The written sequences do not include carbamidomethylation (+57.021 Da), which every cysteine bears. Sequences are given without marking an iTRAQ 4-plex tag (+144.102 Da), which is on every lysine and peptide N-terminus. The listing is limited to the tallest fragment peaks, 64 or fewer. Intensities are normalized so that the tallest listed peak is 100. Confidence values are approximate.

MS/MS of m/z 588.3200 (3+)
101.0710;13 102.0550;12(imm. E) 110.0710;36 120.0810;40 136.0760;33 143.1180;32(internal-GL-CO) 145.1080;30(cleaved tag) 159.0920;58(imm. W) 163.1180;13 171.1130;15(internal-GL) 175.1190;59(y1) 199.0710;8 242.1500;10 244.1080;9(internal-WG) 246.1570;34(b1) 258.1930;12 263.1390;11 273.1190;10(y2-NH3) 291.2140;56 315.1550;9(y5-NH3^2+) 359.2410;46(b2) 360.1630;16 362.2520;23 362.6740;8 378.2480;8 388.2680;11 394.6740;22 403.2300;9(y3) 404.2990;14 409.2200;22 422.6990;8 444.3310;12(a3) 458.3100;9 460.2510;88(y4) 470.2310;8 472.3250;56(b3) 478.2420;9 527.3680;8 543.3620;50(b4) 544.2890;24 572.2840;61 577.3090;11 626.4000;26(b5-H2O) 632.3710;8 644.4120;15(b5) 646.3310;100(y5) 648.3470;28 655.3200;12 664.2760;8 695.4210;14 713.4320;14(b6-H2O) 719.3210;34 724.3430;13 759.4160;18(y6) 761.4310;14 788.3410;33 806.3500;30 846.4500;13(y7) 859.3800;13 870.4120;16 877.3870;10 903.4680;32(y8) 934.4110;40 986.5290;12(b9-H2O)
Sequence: TIIATSEGSLWGLDR 99%
PTMs: only the fixed ones; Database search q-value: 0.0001; From protein: cAMP-dependent protein kinase type II-alpha regulatory subunit (Prkar2a, P12367); Location: 217-231; Neutral mass: 1761.938 Da; Peptide ends: one end was not made by the enzyme; Order taken from the database: S6-E7, L13-D14

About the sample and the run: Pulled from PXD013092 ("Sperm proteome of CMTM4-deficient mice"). Sampled organism(s): Mus musculus. The proteins had been digested by trypsin. Run on Q Exactive.